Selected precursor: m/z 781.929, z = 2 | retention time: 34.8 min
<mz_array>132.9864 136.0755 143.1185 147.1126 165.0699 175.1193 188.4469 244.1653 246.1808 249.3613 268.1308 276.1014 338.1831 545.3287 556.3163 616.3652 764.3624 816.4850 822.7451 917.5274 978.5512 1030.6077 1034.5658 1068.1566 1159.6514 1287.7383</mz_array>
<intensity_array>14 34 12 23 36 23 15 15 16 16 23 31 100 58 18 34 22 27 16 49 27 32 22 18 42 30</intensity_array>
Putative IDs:
1. M(+15.99)QKEITSLAPSTIK - 0.50
2. M(+15.99)QKEITSLAPSTLK - 0.50
Fragment annotation (top candidate): 545.3287 -> y5 | 917.5274 -> y9 | 1159.6514 -> y11 | 616.3652 -> y6 | 1030.6077 -> y10 | 276.1014 -> b2 | 1287.7383 -> y12 | 816.4850 -> y8 | 147.1126 -> y1

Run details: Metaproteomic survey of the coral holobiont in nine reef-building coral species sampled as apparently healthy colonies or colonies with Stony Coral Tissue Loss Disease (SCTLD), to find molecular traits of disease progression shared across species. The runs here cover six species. Experimental condition: organism: Pseudodiploria strigosa; material: coral nubbin (tissue with skeleton). Digestion: trypsin. Mass spectrometer used: Orbitrap Fusion Lumos.